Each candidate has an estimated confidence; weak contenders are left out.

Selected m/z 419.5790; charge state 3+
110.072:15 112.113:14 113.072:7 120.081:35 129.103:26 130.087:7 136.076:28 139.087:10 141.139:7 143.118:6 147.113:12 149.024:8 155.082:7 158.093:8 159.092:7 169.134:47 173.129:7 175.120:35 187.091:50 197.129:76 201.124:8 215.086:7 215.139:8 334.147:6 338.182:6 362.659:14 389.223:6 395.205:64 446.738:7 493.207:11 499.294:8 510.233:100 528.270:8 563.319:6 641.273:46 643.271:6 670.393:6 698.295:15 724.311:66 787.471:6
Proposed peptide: LEQVEKELLR - uncertain
Precursor neutral mass: 1255.715 Da
Matched peaks: 175.120 -> y1 +R, 787.471 -> y6, 158.093 -> y1-NH3, 499.294 -> y8-NH3++, 563.319 -> y9-H2O++, 215.139 -> a2

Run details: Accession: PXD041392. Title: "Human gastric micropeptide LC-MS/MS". Organism: Homo sapiens. Tissue or cells lysed in urea/thiourea/CHAPS buffer, sequential ultrafiltration (30, 10, 3 kDa); 3–10 kDa and <3 kDa fractions trypsin digested; nano C18 LC, data-dependent MS/MS on Orbitrap, Mascot search against ORF library. Digestion was done with trypsin. Spectra were recorded on Orbitrap Fusion Lumos using HCD fragmentation.